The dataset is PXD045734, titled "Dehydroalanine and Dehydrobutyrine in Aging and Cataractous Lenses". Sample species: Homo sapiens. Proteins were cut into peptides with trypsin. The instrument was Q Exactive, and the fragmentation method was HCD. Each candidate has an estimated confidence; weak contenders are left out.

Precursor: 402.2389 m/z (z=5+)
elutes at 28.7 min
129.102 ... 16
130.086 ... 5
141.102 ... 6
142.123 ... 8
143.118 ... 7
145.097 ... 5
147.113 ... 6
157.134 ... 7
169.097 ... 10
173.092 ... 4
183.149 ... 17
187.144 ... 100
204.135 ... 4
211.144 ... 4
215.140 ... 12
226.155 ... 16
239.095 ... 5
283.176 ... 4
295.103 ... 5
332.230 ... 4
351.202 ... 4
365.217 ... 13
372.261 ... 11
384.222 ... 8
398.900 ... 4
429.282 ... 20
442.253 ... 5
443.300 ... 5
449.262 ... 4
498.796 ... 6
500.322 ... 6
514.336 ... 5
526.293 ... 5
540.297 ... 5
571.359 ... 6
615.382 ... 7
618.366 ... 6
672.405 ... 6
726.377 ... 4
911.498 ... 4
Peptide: TIPITREEKPAVTAAPK(+57.02)K
How sure: outside chance
Alternative assignments: none
Peak assignments:
y1-18	129.102
y1-17	130.086
int PA-28	141.102
int TA-28	145.097
y1	147.113
int PA	169.097
int TA	173.092
int IP-28	183.149
a2	187.144
int IP	211.144
b2	215.140
int KP	226.155
int PK(+57.02)	283.176
y2	332.230
y3	429.282
y4	500.322
b9-17(2+)	526.293
y5	571.359
y6	672.405
int PITREE	726.377